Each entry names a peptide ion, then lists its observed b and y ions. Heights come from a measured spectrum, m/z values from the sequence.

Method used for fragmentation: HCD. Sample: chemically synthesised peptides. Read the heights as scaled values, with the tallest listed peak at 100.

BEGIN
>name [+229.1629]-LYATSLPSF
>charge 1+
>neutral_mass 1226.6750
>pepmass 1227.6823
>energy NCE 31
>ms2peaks
253.118  1% [y2],
343.254  26% [b1],
350.171  9% [y3],
463.255  2% [y4],
506.318  32% [b2],
577.355  35% [b3],
678.402  44% [b4],
765.434  100% [b5],
878.518  40% [b6],
975.571  1% [b7],
1062.603  2% [b8]
END

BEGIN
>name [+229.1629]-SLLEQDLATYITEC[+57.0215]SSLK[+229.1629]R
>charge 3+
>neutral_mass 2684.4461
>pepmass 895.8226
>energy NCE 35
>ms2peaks
175.119  68% [y1],
317.202  35% [b1],
430.286  50% [b2],
490.281  19% [y6 2+],
532.377  8% [y2],
543.370  58% [b3],
605.327  18% [y8 2+],
661.869  9% [y9 2+],
672.413  48% [b4],
743.400  13% [y10 2+],
793.924  21% [y11 2+],
800.472  21% [b5],
829.443  20% [y12 2+],
885.985  30% [y13 2+],
915.498  100% [b6],
943.498  11% [y14 2+],
979.556  27% [y6],
1007.527  17% [y15 2+],
1028.583  28% [b7],
1072.049  12% [y16 2+],
1099.620  26% [b8],
1108.598  24% [y7],
1128.591  13% [y17 2+],
1185.133  11% [y18 2+],
1200.667  19% [b9],
1209.646  54% [y8],
1256.174  16% [b18 2+],
1322.730  28% [y9],
1485.793  21% [y10]
END

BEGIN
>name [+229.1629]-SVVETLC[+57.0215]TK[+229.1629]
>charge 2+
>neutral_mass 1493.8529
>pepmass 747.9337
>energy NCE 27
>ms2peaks
317.202  63% [b1],
376.276  47% [y1],
416.271  100% [b2],
477.323  43% [y2],
515.339  81% [b3],
637.354  78% [y3],
644.382  83% [b4],
745.429  45% [b5],
750.438  37% [y4],
851.486  67% [y5],
858.513  37% [b6],
980.528  59% [y6],
1018.544  18% [b7],
1079.597  54% [y7],
1119.592  10% [b8],
1178.665  24% [y8]
END

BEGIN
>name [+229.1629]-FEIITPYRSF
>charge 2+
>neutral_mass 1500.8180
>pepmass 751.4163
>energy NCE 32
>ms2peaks
166.086  6% [y1],
253.118  13% [y2],
377.239  42% [b1],
409.219  6% [y3],
506.281  87% [b2],
572.283  2% [y4],
619.365  70% [b3],
625.361  87% [b8 2+],
668.877  29% [b9 2+],
669.336  39% [y5],
732.449  80% [b4],
770.383  38% [y6],
833.497  100% [b5],
883.467  41% [y7],
930.550  1% [b6],
996.551  46% [y8],
1093.613  12% [b7],
1125.594  51% [y9]
END

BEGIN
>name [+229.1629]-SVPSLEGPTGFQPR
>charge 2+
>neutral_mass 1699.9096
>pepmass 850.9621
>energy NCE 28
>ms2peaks
175.119  2% [y1],
272.172  7% [y2],
317.202  35% [b1],
400.230  2% [y3],
416.271  100% [b2],
513.323  2% [b3],
600.355  4% [b4],
604.320  3% [y5],
643.330  4% [y12 2+],
692.865  3% [y13 2+],
713.440  7% [b5],
802.421  5% [y7],
842.482  44% [b6],
859.442  32% [y8],
899.504  5% [b7],
988.485  7% [y9],
1097.604  2% [b9],
1101.569  2% [y10],
1154.625  2% [b10],
1188.601  3% [y11],
1285.654  63% [y12],
1301.694  3% [b11],
1384.722  6% [y13],
1429.752  4% [b12]
END